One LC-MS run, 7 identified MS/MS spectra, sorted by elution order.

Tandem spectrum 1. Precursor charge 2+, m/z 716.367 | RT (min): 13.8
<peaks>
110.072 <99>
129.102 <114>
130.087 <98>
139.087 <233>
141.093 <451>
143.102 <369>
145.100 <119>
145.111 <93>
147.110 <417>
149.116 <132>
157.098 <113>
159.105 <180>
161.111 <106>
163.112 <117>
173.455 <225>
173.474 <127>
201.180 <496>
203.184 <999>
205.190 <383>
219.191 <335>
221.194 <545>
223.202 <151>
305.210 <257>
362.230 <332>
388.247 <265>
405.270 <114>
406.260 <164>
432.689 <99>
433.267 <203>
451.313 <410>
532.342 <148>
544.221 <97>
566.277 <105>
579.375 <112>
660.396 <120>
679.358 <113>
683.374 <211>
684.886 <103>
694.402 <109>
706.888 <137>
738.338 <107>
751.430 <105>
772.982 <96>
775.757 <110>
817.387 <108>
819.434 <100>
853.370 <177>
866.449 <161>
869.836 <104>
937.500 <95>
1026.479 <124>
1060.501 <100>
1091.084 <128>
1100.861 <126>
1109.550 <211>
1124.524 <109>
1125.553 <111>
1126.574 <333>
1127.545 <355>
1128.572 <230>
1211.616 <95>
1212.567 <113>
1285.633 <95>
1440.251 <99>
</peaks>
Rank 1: [iTRAQ8plex]-TC[Carbamidomethyl]GDDQK[iTRAQ8plex], probable, 90%
Calculated monoisotopic mass: 1430.7285 Da
Matched intensity: 13%
Precursor neutral mass: 1430.719 Da
Assignments: 305.21 cleaved tag, 406.26 b1, 451.31 y1, 579.38 y2, 694.40 y3, 738.34 b4, 853.37 b5, 866.45 y5, 1026.48 y6

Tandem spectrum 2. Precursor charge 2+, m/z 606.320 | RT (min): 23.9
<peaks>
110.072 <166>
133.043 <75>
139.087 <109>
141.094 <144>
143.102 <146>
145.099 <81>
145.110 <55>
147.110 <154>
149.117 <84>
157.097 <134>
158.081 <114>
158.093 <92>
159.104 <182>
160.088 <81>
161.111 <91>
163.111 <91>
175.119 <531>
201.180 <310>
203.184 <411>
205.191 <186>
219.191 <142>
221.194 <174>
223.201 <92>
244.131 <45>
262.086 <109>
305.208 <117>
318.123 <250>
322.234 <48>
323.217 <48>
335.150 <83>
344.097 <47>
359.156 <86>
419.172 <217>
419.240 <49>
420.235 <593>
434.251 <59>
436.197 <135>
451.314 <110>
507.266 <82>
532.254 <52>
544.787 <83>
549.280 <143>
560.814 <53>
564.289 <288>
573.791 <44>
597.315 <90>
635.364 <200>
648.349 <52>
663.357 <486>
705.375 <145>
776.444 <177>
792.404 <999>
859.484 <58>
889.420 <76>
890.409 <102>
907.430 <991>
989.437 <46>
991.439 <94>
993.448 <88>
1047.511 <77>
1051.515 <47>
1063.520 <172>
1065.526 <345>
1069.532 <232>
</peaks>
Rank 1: [iTRAQ8plex]-DSGVITC[Carbamidomethyl]R, secure, 99%
Calculated monoisotopic mass: 1210.6283 Da
Matched intensity: 46%
Precursor neutral mass: 1210.625 Da
Assignments: 133.04 imm(C(cam)), 157.10 int(GV), 158.09 y1-NH3, 175.12 y1, 244.13 int(SGV), 262.09 int(TC[Carbamidomethyl]), 318.12 y2-NH3, 335.15 y2, 419.17 y3-NH3, 420.24 b1, 436.20 y3, 507.27 b2, 532.25 y4-NH3, 549.28 y4, 564.29 b3, 597.32 precursor-H2O++, 635.36 a4, 648.35 y5, 663.36 b4, 705.38 y6, 776.44 b5, 792.40 y7, 859.48 b6-H2O

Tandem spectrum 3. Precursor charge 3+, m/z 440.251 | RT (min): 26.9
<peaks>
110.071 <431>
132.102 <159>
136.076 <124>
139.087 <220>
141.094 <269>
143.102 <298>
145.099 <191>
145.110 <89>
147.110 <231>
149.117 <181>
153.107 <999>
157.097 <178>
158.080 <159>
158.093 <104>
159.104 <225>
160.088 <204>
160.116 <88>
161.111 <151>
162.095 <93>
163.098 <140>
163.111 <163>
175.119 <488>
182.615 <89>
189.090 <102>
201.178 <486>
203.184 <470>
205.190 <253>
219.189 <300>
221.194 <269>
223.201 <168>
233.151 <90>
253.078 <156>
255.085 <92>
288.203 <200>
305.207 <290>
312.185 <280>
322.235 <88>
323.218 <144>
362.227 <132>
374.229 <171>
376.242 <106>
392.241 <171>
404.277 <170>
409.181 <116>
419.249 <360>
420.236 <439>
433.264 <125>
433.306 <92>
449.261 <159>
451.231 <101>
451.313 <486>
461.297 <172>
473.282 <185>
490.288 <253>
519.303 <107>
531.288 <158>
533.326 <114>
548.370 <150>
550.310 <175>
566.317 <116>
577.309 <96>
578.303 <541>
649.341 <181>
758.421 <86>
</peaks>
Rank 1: [iTRAQ8plex]-QGANINEIR, probable, 90%
Calculated monoisotopic mass: 1317.7308 Da
Matched intensity: 11%
Species: Sus scrofa
Precursor neutral mass: 1317.731 Da
Assignments: 158.09 y1-NH3, 175.12 y1, 288.20 y2, 433.26 b1, 490.29 b2, 531.29 y4, 533.33 a3, 758.42 y6

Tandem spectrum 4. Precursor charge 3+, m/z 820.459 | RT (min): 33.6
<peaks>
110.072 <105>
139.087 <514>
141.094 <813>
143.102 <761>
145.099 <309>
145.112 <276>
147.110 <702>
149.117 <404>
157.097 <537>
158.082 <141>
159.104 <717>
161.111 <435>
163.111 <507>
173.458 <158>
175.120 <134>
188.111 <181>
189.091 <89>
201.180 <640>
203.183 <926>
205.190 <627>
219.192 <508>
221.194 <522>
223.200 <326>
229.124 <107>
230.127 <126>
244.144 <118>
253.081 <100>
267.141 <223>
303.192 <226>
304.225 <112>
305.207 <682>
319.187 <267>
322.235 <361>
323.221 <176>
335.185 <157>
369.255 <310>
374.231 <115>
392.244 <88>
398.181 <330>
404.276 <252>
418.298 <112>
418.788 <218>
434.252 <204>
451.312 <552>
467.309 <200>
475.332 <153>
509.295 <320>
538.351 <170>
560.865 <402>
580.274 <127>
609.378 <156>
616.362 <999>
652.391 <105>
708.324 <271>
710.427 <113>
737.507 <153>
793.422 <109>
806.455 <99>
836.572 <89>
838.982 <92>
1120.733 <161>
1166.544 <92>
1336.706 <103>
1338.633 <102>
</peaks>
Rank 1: [iTRAQ8plex]-K[iTRAQ8plex]VLGNPSNEEM[Oxidation]NAK[iTRAQ8plex], probable, 90%
Calculated monoisotopic mass: 2458.3618 Da
Matched intensity: 15%
Precursor neutral mass: 2458.355 Da
Assignments: 305.21 cleaved tag, 369.26 b1++, 418.79 b2++, 451.31 y1, 475.33 b3++, 560.87 b5++, 609.38 b6++, 737.51 b1, 836.57 b2, 838.98 b10++, 1120.73 b5

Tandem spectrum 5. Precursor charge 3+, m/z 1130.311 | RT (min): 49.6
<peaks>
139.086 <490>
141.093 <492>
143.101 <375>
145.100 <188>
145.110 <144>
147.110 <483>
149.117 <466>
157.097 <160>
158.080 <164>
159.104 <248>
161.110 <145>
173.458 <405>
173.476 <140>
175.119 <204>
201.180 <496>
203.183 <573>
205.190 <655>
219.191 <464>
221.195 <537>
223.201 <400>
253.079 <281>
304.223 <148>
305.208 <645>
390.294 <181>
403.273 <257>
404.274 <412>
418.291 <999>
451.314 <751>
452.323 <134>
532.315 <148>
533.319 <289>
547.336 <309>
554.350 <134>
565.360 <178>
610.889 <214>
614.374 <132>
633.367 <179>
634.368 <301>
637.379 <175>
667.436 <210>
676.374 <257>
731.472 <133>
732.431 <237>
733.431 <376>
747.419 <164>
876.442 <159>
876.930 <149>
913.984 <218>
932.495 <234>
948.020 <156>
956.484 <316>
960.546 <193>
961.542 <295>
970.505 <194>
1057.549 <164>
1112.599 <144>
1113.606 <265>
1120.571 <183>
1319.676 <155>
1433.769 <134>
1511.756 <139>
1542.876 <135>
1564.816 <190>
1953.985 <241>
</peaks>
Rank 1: [iTRAQ8plex]-LK[iTRAQ8plex]GEALLQTPEC[Carbamidomethyl]EIK[iTRAQ8plex]EEGK[iTRAQ8plex], probable, 90%
Calculated monoisotopic mass: 3387.9358 Da
Matched intensity: 20%
Precursor neutral mass: 3387.911 Da
Assignments: 305.21 cleaved tag, 390.29 a1, 418.29 b1, 451.31 y1, 554.35 b5++, 610.89 b6++, 637.38 y3, 667.44 b7++, 731.47 b8++, 913.98 y10++

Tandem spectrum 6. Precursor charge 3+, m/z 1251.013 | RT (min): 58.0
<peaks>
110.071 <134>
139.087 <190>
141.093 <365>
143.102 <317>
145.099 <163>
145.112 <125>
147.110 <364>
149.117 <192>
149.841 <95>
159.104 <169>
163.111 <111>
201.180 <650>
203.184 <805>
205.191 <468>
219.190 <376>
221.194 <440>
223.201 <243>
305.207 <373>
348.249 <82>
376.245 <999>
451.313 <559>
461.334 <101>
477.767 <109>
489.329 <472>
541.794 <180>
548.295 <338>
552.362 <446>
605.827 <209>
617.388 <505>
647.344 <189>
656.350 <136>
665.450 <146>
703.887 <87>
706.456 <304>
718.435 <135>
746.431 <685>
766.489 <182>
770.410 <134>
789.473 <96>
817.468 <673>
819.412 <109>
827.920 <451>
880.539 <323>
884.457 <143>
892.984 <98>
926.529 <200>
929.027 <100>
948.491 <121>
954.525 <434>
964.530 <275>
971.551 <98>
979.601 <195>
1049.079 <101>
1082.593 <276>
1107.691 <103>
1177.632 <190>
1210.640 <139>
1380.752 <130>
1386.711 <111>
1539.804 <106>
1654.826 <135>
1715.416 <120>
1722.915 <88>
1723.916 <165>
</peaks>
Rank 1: [iTRAQ8plex]-ALQEAHQQTLDDLQAEEDK[iTRAQ8plex]VNTLTK[iTRAQ8plex], secure, 99%
Calculated monoisotopic mass: 3750.0204 Da
Matched intensity: 57%
Precursor neutral mass: 3750.017 Da
Assignments: 110.07 imm(H), 348.25 a1, 376.25 b1, 451.31 y1, 461.33 a2, 477.77 b6++, 489.33 b2, 541.79 b7++, 552.36 y2, 605.83 b8++, 617.39 b3, 647.34 b9-H2O++, 656.35 b9++, 665.45 y3, 703.89 b10-H2O++, 706.46 y7++, 718.44 a4, 746.43 b4, 766.49 y4, 770.41 b11++, 789.47 a5, 817.47 b5, 819.41 b12-NH3++, 827.92 b12++, 880.54 y5, 884.46 b13++, 926.53 a6, 948.49 b14++, 954.53 b6, 979.60 y6, 1049.08 y13++, 1082.59 b7, 1210.64 b8, 1386.71 b19++, 1539.80 b11, 1654.83 b12

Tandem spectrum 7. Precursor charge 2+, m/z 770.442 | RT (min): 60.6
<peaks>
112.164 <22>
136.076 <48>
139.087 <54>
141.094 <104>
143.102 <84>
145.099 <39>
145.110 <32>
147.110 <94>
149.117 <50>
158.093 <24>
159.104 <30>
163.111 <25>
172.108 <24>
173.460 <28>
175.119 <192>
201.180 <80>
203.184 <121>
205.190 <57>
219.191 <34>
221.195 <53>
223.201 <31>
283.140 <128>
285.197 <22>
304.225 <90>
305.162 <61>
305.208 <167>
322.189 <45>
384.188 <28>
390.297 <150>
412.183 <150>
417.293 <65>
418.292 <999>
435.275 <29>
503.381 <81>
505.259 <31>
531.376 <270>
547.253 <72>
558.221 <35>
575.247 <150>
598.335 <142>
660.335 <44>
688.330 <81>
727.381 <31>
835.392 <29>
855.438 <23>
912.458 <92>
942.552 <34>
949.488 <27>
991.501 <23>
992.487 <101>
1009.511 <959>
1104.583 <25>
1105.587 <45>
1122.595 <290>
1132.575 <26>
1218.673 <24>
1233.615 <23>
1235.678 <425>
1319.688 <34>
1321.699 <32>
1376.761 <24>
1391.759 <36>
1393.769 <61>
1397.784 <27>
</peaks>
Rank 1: [iTRAQ8plex]-LIPGQEYIFR, secure, 99%
Calculated monoisotopic mass: 1538.8764 Da
Matched intensity: 64%
Precursor neutral mass: 1538.869 Da
Assignments: 136.08 imm(Y), 158.09 y1-NH3, 175.12 y1, 283.14 int(PGQ), 305.16 y2-NH3, 322.19 y2, 390.30 a1, 412.18 int(PGQE), 418.29 b1, 435.28 y3, 503.38 a2, 505.26 y8++, 531.38 b2, 575.25 int(PGQEY), 598.34 y4, 688.33 int(PGQEYI), 727.38 y5, 855.44 y6, 912.46 y7, 942.55 b6, 991.50 y8-H2O, 992.49 y8-NH3, 1009.51 y8, 1104.58 y9-H2O, 1122.60 y9

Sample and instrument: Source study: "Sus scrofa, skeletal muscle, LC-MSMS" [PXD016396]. Species of origin: Sus scrofa domesticus. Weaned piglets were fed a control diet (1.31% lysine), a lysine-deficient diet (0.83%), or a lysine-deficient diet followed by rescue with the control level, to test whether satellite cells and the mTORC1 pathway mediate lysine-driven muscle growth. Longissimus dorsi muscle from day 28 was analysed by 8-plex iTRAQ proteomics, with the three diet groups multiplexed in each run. Experimental condition: run type: fraction series; strain: Duroc x Landrace x Large White crossbred; material: longissimus dorsi skeletal muscle; multiplexed diets: control (1.31% lysine), lysine deficiency (0.83% lysine), lysine rescue, pooled reference; fraction: 10. Digestion: trypsin. Instrument = Orbitrap Fusion; fragmentation = HCD.